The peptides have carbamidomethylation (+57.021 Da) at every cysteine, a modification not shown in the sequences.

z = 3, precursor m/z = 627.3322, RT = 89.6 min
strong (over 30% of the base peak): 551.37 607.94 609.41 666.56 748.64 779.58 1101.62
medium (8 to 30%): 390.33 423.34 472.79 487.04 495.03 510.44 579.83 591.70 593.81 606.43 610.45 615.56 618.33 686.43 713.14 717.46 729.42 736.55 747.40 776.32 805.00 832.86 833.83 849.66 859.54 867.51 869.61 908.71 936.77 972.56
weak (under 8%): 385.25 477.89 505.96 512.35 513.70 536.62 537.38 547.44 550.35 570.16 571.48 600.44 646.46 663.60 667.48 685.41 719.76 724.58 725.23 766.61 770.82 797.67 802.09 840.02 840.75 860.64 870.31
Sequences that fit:
#1 AAELADKCIEIGVSYLK (prob. 0.99)
Elemental formula: C83H138N20O27S; Calculated mass: 1878.9761 Da; Precursor error: -0.7 ppm; Intensity explained: 67%; Bond coverage: 14 of 16; Source protein: Uncharacterized peptidase SAV1708 (SAV1708, Q99TF5); Protein positions: 142-158; Protein's organism: Staphylococcus aureus; Precursor neutral mass: 1878.975 Da; Stretches of unproven order: Y15-L16
Peak annotations:
y(6) 666.56
b(10)²⁺ 551.37
y(7) 779.58
b(11)²⁺ 607.94
y(5) 609.41
b(10) 1101.62
y(13)²⁺ 748.64
y(8) 908.71
y(4) 510.44
y(14)²⁺ 805.00
y(15)²⁺ 869.61
b(8) 859.54
b(14)²⁺ 729.42
b(9) 972.56
y(10)²⁺ 591.70
b(9)²⁺ 487.04
y(3) 423.34
b(16)²⁺ 867.51
y(12)²⁺ 713.14
y(5) M+1 610.45
y(7)²⁺ 390.33
b(4) 385.25
b(6) 571.48
y(11)-H2O²⁺ 646.46
b(9)-H2O²⁺ 477.89
b(15)-H2O²⁺ 802.09
y(6) M+1 667.48

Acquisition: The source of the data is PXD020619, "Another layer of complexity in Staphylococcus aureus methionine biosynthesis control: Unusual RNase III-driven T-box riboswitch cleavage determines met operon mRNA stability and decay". Sample source (organism): Staphylococcus aureus subsp. aureus str. Newman. Experimental condition: strain: Newman; material: cells; medium: chemically defined medium without methionine; treatment: methionine addition after methionine deprivation; dose: 10 mM methionine; time: 240 min after methionine addition; method: Orbitrap Elite, label-free. Protease for the digest: trypsin. The fragments were produced by CID. Fragment tolerance: 0.5 m/z.